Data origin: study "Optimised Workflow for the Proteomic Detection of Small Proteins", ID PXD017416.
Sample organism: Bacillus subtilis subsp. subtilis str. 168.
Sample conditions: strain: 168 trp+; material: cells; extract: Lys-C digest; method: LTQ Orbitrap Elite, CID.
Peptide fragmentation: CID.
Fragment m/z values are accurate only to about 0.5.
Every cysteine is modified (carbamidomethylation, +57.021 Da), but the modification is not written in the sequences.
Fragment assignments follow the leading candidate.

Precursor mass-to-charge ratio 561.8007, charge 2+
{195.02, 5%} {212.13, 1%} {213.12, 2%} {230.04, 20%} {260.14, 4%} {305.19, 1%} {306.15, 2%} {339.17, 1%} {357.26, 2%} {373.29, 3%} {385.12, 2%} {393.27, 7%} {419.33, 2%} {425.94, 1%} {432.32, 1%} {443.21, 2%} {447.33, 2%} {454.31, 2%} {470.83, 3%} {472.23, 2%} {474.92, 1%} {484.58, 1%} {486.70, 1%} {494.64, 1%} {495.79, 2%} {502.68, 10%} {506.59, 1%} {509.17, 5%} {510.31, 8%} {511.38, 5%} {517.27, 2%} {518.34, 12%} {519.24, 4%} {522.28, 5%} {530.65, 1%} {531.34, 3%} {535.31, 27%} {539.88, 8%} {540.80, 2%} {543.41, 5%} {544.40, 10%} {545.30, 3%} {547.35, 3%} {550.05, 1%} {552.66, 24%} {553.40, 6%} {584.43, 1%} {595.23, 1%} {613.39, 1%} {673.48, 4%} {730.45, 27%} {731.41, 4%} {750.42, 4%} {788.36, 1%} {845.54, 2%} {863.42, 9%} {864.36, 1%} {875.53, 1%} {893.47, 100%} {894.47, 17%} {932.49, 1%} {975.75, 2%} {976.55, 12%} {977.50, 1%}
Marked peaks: 260.14 (y(2)), 373.29 (y(3)), 510.31 (y(4)), 673.48 (y(5)), 730.45 (y(6)), 893.47 (y(7)), 447.33 (y(7)(2+)), 230.04 (b(2)), 393.27 (b(3)), 750.42 (b(6)), 863.42 (b(7)), 976.55 (b(8)), 552.66 (p-H2O(2+)), 731.41 (y(6)+i), 864.36 (b(7)+i), 894.47 (y(7)+i), 977.50 (b(8)+i)
Best match: TQYGYHIIK
How sure: very high, 99%
Modifications: none | Formula: C53H79N13O14 | Theoretical neutral mass: 1121.5869 Da | Mass error: -0.1 ppm | Matched intensity: 61% | Observed mass: 1121.587 Da | Residues the ladder does not order: T1-Q2